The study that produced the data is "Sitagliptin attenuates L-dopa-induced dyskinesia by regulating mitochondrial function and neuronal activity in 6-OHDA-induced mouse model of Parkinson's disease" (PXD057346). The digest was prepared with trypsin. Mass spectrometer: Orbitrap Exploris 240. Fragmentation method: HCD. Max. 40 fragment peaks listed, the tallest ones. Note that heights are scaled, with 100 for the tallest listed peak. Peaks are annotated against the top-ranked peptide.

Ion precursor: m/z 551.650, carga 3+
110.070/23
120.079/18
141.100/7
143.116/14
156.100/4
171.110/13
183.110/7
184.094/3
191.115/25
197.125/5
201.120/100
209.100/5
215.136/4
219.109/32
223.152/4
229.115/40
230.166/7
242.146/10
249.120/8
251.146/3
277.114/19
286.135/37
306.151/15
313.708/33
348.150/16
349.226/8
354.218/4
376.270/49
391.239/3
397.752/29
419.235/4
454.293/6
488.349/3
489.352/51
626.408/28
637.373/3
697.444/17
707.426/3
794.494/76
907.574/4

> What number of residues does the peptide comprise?
13 amino acid residues.

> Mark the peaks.
y1 = 376.270, y2 = 489.352, y3 = 626.408, y3(2+) = 313.708, y4 = 697.444, y4(2+) = 349.226, y5 = 794.494, y5(2+) = 397.752, y6 = 907.574, y6(2+) = 454.293, b2 = 229.115, b3 = 286.135, a2 = 201.120, int. LG-CO = 143.116, int. LG = 171.110, int. AF-CO = 191.115, int. AH = 209.100, int. AF = 219.109, int. HI-CO = 223.152, int. GLA = 242.146, int. FE-CO = 249.120, int. HI = 251.146, int. FE = 277.114, int. PAH = 306.151, int. AFE = 348.150, int. IPAH = 419.235, imm. H = 110.070, imm. F = 120.079, cleaved tag = 230.166

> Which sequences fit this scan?
DLGLAFEIPAHIK[TMT6plex]
Certainty: confident, 99%

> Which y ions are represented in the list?
y1, y2, y3, y4, y5 and y6.

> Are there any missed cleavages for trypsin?
The peptide contains none.

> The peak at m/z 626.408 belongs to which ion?
m/z 626.408 is y3: the last 3 residues (HIK), charge 1+.